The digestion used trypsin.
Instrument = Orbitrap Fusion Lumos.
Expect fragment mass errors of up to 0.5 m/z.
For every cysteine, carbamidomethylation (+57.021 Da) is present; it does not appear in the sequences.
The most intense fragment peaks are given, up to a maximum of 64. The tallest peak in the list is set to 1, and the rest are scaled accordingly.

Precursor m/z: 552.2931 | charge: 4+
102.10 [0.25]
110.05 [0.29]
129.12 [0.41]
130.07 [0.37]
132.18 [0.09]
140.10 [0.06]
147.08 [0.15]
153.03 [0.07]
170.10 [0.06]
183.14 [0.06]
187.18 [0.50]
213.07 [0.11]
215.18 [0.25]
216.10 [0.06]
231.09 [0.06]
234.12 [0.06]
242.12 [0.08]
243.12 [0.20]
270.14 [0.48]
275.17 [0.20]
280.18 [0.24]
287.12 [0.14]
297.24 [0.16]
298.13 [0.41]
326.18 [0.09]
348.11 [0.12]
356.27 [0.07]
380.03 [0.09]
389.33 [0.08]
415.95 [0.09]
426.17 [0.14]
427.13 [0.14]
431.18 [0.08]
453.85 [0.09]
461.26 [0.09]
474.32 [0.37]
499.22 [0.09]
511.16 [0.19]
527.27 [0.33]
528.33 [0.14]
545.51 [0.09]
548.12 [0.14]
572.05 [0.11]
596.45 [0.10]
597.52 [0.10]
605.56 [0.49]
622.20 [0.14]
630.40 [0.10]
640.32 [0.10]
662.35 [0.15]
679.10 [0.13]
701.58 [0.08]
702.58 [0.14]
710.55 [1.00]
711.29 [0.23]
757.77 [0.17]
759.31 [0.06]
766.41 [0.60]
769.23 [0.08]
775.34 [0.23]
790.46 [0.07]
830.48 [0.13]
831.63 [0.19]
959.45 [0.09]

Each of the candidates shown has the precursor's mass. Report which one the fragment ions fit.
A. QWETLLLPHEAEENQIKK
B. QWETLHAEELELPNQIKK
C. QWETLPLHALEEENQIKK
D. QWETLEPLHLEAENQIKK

QWETLEPLHLEAENQIKK, option D.

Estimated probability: 0.99
Peaks accounted for:
* 710.55 = y(12)++
* 605.56 = y(10)++
* 129.12 = y(1)-H2O+
* 298.13 = b(2)-NH3+
* 474.32 = y(12)+++
* 527.27 = b(4)-H2O+
* 110.05 = Imm-H
* 775.34 = y(13)++
* 275.17 = y(2)+
* 831.63 = y(14)++
* 662.35 = y(11)++
* 147.08 = y(1)+
* 427.13 = b(3)-NH3+
* 287.12 = a(2)+
* 528.33 = b(4)-H2O+ isotope
* 548.12 = parent-H2O++++
* 426.17 = b(3)-H2O+
* 830.48 = y(7)+
* 630.40 = y(5)+
* 640.32 = b(5)-H2O+
* 959.45 = y(8)+
* 701.58 = y(12)-H2O++